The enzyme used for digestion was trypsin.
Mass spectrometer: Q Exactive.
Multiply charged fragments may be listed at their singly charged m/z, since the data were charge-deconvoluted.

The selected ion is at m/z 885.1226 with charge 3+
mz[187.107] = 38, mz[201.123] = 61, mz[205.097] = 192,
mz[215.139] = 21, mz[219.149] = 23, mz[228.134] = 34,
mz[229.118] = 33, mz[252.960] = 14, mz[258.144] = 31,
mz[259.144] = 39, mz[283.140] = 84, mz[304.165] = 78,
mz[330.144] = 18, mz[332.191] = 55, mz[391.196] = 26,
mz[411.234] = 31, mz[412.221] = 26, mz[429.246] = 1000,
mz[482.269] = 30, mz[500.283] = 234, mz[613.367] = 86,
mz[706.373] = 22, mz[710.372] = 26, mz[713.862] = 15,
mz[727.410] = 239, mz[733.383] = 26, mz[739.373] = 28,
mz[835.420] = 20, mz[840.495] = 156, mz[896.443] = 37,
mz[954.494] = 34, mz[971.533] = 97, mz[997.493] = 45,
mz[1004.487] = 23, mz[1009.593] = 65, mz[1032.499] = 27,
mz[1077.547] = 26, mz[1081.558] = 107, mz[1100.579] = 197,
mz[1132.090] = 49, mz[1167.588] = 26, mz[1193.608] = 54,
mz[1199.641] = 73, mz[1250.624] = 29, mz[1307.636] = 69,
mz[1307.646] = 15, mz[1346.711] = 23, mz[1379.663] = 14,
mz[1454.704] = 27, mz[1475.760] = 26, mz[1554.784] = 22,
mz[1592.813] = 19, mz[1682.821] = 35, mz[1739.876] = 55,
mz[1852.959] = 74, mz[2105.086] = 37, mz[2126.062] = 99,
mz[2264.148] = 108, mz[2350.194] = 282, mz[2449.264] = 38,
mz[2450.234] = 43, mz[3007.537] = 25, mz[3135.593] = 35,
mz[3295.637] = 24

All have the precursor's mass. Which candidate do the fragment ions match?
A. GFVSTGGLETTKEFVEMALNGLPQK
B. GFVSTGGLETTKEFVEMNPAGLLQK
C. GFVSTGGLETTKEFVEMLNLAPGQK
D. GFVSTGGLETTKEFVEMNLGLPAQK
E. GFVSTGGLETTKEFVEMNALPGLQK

C
Matching b and y ions: 17 for A, 17 for B, 23 for C, 18 for D and 17 for E.

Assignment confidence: secure
Assigned peaks:
429.246 y4
2350.194 y22
727.410 y7
500.283 y5
1100.579 y10
205.097 b2
840.495 y8
1081.558 y20 2+
971.533 y9
613.367 y6
283.140 PGQ internal
304.165 b3
1199.641 y11
201.123 VE-CO internal
332.191 y3
1132.090 y21 2+
187.107 VS internal
2449.264 y23
2105.086 y19
1682.821 b16
228.134 LN internal
229.118 VE internal
258.144 y2-NH3
411.234 y4-H2O
1454.704 b14
1032.499 b11-H2O
391.196 b4
412.221 y4-NH3
1077.547 b20 2+
1475.760 y13
1346.711 y12
1307.646 b13